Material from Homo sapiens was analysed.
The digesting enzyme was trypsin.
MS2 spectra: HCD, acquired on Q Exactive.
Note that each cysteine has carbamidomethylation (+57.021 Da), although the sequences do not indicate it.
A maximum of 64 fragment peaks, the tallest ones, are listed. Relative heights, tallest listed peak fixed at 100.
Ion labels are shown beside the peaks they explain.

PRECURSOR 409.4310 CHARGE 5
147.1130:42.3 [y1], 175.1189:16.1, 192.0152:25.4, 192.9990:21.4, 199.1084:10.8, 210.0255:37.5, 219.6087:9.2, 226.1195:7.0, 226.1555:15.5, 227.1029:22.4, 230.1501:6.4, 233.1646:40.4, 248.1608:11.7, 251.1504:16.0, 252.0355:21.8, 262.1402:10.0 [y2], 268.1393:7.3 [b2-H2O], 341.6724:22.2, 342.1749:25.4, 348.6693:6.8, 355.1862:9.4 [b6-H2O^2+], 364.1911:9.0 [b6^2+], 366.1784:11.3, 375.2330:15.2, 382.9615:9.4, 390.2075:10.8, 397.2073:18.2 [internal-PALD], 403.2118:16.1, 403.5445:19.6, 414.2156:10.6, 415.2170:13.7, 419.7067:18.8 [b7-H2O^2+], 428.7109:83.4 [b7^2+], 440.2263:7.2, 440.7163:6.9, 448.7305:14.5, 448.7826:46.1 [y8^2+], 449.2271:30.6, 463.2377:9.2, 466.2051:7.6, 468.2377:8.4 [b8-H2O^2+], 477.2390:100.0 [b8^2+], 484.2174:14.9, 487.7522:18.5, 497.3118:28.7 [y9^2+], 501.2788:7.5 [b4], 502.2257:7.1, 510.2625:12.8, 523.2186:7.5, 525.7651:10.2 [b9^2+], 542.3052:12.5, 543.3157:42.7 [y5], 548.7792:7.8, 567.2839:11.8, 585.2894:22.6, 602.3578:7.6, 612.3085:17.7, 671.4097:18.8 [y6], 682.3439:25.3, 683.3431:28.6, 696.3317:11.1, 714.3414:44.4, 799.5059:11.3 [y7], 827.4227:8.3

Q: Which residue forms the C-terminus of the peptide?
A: K (lysine).

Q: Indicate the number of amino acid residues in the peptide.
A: It contains 18 residues.

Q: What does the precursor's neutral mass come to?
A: Neutral mass = 5 × (m/z − 1.00728) = 2042.119 Da.

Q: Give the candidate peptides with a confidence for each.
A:
#1 RESKPEEPPPPKKPALDK 99%

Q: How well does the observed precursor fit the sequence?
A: The computed m/z is 409.4305; the error is therefore +1.3 ppm.

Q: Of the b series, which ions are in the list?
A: b4, b6, b7, b8 and b9.